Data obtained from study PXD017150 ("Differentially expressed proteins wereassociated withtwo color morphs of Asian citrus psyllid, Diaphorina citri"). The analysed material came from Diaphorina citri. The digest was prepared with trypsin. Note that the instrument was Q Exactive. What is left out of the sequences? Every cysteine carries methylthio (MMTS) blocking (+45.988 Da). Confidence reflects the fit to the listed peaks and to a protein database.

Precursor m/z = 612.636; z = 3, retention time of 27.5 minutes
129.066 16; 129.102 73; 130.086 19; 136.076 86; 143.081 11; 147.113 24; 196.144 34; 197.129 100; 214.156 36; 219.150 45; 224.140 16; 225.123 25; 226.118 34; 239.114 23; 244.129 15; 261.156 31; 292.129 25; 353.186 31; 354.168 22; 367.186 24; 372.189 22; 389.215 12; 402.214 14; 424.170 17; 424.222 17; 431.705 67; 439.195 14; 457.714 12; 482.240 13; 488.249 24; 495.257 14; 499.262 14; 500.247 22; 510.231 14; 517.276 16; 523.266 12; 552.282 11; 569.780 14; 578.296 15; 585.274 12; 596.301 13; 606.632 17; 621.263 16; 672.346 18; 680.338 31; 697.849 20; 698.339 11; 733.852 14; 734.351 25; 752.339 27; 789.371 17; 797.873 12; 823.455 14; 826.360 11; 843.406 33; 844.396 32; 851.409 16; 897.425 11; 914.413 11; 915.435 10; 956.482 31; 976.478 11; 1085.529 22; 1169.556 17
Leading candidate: QLEAATHELYYQQNK
Confidence in the match: secure, 99%
Modifications: none
Calculated mass: 1834.8850 Da
Bond coverage: 10 of 14
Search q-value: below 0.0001
Organism: Diaphorina citri
Identified fragments:
129.066 16 = unknown; 129.102 73 = y1-18; 130.086 19 = y1-17; 136.076 86 = Y immonium; 143.081 11 = internal-AA; 147.113 24 = y1; 196.144 34 = unknown; 197.129 100 = unknown; 214.156 36 = a2; 219.150 45 = unknown; 224.140 16 = b2-18; 225.123 25 = b2-17; 226.118 34 = unknown; 239.114 23 = internal-TH; 244.129 15 = y2-17; 261.156 31 = y2; 292.129 25 = internal-YQ; 353.186 31 = b3-18; 354.168 22 = b3-17; 367.186 24 = b7-18^2+; 372.189 22 = y3-17; 389.215 12 = y3; 402.214 14 = unknown; 424.170 17 = unknown; 424.222 17 = b4-18; 431.705 67 = b8-18^2+; 439.195 14 = internal-ATHE; 457.714 12 = unknown; 482.240 13 = unknown; 488.249 24 = b9-18^2+; 495.257 14 = b5-18; 499.262 14 = y4-18; 500.247 22 = y4-17; 510.231 14 = unknown; 517.276 16 = y4; 523.266 12 = unknown; 552.282 11 = unknown; 569.780 14 = b10-18^2+; 578.296 15 = unknown; 585.274 12 = unknown; 596.301 13 = b6-18; 606.632 17 = precursor-18^3+; 621.263 16 = unknown; 672.346 18 = unknown; 680.338 31 = y5; 697.849 20 = y11^2+; 698.339 11 = unknown; 733.852 14 = unknown; 734.351 25 = b7-17; 752.339 27 = unknown; 789.371 17 = y13-17^2+; 797.873 12 = y13^2+; 823.455 14 = unknown; 826.360 11 = unknown; 843.406 33 = y6; 844.396 32 = unknown; 851.409 16 = unknown; 897.425 11 = unknown; 914.413 11 = unknown; 915.435 10 = unknown; 956.482 31 = y7; 976.478 11 = b9-17; 1085.529 22 = y8; 1169.556 17 = unknown